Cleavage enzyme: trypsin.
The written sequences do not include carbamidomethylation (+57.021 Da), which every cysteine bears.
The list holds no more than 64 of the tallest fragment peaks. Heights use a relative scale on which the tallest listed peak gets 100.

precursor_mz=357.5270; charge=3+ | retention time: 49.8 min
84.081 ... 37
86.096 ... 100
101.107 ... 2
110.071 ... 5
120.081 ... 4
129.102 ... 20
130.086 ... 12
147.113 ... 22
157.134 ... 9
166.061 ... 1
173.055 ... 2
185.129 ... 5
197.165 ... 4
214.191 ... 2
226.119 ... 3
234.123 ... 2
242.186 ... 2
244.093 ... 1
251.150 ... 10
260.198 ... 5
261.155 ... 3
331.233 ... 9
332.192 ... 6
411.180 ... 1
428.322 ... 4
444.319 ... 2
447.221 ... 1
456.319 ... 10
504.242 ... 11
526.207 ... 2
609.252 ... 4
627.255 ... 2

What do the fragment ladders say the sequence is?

The precursor at m/z 357.5270, charge 3+, has a neutral mass of 1069.559 Da.

y series | from C-terminus | start H2O + H+ (19.018):
y1 147.113: +128.095 = K
y2 260.198: +113.085 = L/I
y3 331.233: +71.035 = A
y4 444.319: +113.086 = L/I
From the final y ion to the full peptide (MH+): 626.25 = a gap, left open

b series, reading in from the N-terminus, initial value a proton (1.007):
b2 251.150: +250.143 = a gap consistent with H + L/I
b3 411.180: +160.030 = C(+57.02)
b4 526.207: +115.027 = D
b5 627.255: +101.048 = T

Result: {250.143}CDTLALK, incomplete where a mass is shown. L = Leu or Ile.

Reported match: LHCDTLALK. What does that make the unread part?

250.143 Da is LH, whose residues add up to 250.143.
Calculated mass 1069.559 Da; observed 1069.559 Da.

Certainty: secure, 99%
Ions assigned: y1 +K 147.113, y2 +L 260.198, y3 +A 331.233, y4 +L 444.319, b2 +LH 251.150, b3 +C 411.180, b4 +D 526.207, b5 +T 627.255, y1-H2O 129.102, y1-NH3 130.086, y2-H2O 242.186, internal-LA-CO 157.134, internal-LA 185.129, imm(K-NH3) 84.081, imm(L/I) 86.096, imm(K) 101.107, imm(H) 110.071